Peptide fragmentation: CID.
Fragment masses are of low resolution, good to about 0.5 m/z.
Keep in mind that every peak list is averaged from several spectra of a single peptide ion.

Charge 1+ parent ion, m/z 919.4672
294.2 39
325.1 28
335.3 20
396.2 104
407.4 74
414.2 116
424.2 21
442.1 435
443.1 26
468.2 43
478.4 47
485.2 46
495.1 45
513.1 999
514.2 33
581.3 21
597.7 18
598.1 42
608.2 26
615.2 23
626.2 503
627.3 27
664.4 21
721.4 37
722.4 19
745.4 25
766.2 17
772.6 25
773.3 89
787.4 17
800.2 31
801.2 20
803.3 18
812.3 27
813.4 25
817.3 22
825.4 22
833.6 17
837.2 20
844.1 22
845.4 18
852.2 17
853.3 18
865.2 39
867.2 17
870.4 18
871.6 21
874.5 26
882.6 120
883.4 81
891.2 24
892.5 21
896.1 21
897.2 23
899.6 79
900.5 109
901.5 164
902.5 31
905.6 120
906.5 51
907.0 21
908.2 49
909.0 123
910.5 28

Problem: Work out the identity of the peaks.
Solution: a4 at 414.2, b4 at 442.1, b4 iso1 at 443.1, b5 at 513.1, b5 iso1 at 514.2, b6 at 626.2, b6 iso1 at 627.3, b7 at 773.3, p-18 at 901.5

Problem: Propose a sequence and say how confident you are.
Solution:
- Q(pyro)SGWALFK - 0.99

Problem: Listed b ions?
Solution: b4, b5, b6 and b7.

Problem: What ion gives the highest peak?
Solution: You are looking at b5 at m/z 513.1, which corresponds to the first 5 residues (QSGWA), charge 1+.

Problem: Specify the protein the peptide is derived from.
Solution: Galactose-proton symporter (galP, P0AEP1), residues 236 to 243.